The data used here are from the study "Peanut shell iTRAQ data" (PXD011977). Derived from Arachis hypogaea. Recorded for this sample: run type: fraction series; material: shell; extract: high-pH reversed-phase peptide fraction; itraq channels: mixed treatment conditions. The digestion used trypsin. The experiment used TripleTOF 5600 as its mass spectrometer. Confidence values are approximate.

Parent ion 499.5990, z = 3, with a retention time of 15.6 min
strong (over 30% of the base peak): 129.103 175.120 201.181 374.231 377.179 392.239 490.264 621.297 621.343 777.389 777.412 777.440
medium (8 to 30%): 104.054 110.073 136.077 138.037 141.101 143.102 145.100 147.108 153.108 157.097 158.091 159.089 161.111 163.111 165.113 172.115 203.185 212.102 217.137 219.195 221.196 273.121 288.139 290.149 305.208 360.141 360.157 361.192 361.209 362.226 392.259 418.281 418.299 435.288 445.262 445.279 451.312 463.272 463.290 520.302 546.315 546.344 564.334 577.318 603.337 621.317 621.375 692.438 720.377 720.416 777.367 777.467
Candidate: [iTRAQ8plex]-SATGVGVMLSDR, probability 99%
Chemical formula: C55[13C]7H109N18[15N]O21S; Theoretical neutral mass: 1495.7971 Da; Mass error: -14.7 ppm; Matched intensity: 51%; Bonds covered: 11 of 11; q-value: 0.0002; Neutral mass: 1495.775 Da; Stretches of unproven order: none
Fragment matches: 175.120 [y1+], 290.149 [y2+], 377.179 [y3+], 490.264 [y4+], 621.297 [y5+], 720.377 [y6+], 777.389 [y7+], 392.239 [b1+], 463.290 [b2+], 564.334 [b3+], 621.343 [b4+], 720.416 [b5+], 777.440 [b6+], 158.091 [y1-NH3+], 273.121 [y2-NH3+], 360.157 [y3-NH3+], 445.279 [b2-H2O+], 546.315 [b3-H2O+], 603.337 [b4-H2O+], 435.288 [a2+], 129.103 [int GV-CO], 157.097 [int GV], 288.139 [int GVM], 104.054 [Imm-M]